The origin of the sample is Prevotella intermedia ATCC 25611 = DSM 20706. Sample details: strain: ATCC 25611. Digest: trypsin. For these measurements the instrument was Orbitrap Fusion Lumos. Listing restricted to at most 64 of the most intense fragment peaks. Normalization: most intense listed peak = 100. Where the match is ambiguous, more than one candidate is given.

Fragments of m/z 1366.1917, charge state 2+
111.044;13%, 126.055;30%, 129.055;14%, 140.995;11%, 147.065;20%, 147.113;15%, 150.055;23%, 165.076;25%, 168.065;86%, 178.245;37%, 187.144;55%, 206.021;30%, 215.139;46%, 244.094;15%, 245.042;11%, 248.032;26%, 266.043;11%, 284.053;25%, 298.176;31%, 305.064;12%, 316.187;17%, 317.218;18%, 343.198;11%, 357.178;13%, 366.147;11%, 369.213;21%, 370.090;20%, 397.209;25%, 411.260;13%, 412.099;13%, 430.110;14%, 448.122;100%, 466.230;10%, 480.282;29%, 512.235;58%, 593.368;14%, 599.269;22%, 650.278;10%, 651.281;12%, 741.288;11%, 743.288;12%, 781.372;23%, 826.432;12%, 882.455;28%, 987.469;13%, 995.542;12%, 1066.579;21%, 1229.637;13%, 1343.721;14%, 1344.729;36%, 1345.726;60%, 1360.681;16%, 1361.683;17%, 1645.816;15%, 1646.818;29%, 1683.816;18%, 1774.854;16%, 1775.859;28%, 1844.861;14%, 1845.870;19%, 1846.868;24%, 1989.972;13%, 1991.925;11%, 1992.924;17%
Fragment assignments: a2 (187.144); b2 (215.139); b3-H2O (298.176); y4 (480.282); y15 isotope (1646.818); y16 isotope (1775.859); y8 (882.455); y10 (1066.579); y3 (317.218); y12 isotope (1361.683); b3 (316.187); y16 (1774.854); y12 (1360.681); y15 (1645.816); y1 (147.113); y5 (593.368); y11 (1229.637); b4-H2O (411.260); internal-LQD (357.178); b8-H2O (826.432); y9 (995.542); internal-TLQ (343.198); internal-MYA (366.147)
ID: TLTLQDATIEGDIMYAISSDIYGLK (very strong)
Modifications: none
Precursor mass error: +0.5 ppm
Intensity explained: 33%